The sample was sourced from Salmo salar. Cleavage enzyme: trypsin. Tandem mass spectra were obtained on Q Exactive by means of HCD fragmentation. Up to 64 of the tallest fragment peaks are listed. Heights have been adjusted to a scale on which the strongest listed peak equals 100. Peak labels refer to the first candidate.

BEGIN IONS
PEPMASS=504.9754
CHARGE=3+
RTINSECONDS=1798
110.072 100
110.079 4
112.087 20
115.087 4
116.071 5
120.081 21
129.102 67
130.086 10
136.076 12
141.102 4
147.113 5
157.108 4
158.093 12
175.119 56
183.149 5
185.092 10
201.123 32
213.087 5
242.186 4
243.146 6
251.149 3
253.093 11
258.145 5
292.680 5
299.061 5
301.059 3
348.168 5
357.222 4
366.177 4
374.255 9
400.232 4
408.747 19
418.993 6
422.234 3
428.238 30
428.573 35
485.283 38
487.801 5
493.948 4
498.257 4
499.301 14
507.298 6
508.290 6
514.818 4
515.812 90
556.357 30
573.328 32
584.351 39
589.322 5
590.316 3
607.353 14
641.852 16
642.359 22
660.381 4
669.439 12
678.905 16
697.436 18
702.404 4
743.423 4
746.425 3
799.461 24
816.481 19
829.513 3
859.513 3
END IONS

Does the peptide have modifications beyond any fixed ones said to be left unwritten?
No, none to report.

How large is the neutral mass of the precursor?
From (m/z − 1.00728) × 3 we get 1511.904 Da.

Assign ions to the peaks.
  175.119 y(1)
  584.351 b(5)
  485.283 b(4)
  556.357 a(5)
  799.461 y(6)-NH3
  120.081 immonium F
  112.087 immonium R-NH3
  408.747 y(6)++
  816.481 y(6)
  697.436 b(6)
  678.905 y(11)++
  499.301 precursor-NH3+++
  158.093 y(1)-NH3
  669.439 a(6)
  243.146 b(4)++
  292.680 b(5)++
  589.322 y(4)-NH3
  157.108 y(1)-H2O
  702.404 y(5)-NH3
  514.818 y(8)++
  400.232 y(6)-NH3++
  357.222 b(3)

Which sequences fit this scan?
RSLQVLPLQFRR (very strong, 99%)

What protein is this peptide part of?
Periplakin isoform X1 (LOC106596322, A0ABM3EL59), residues 381 to 392 (shared; other genes: 1).

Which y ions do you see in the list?
y1, y6, y8 and y11.

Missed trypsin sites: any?
The chain stayed uncut after R1 and R11, which makes 2.

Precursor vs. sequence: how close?
Theoretical m/z 504.9756; mass error -0.3 ppm.